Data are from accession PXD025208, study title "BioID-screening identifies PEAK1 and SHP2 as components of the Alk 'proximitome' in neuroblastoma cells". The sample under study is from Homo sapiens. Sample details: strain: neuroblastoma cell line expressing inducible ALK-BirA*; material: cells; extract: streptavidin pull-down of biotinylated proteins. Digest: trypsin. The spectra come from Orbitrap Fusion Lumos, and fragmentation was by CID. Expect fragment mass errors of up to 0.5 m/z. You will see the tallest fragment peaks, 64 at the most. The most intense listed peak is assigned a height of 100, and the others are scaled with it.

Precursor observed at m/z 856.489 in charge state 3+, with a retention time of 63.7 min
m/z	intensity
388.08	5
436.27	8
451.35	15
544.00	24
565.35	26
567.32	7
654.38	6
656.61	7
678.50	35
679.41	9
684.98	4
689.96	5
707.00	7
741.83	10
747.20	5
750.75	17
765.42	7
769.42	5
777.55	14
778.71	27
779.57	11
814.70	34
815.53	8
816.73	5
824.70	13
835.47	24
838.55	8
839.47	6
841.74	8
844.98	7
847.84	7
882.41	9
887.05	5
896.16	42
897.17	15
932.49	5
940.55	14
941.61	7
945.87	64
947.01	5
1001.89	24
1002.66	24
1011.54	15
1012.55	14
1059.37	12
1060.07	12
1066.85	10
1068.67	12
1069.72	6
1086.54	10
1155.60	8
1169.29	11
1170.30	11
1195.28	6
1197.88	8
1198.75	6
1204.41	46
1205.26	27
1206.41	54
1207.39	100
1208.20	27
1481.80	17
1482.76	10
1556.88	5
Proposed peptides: {"(tmtpro)-MMSK(tmtpro)PQTSGAYVLNK(tmtpro)": "secure, 99%"}
Molecular formula: C95[13C]21H194N22[15N]6O31S2 | Share of listed intensity explained: 44% | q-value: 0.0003 | From protein: RNA-binding protein 27 (RBM27, Q9P2N5) | Protein positions: 731-745 | Taxon: Homo sapiens
Labelled peaks: 436.27 [b1]; 451.35 [y1]; 544.00 [b4++]; 565.35 [y2]; 567.32 [b2]; 654.38 [b3]; 656.61 [b6++]; 678.50 [y3]; 679.41 [y3 M+1]; 707.00 [b7++]; 750.75 [b8++]; 777.55 [y4]; 814.70 [b10++]; 887.05 [b11-H2O++]; 896.16 [b11++]; 940.55 [y5]; 941.61 [y5 M+1]; 945.87 [b12++]; 1011.54 [y6]; 1059.37 [b14++]; 1066.85 [y14++]; 1068.67 [y7]; 1069.72 [y7 M+1]; 1086.54 [b4]; 1155.60 [y8]; 1481.80 [y11]; 1482.76 [y11 M+1]; 1556.88 [b9]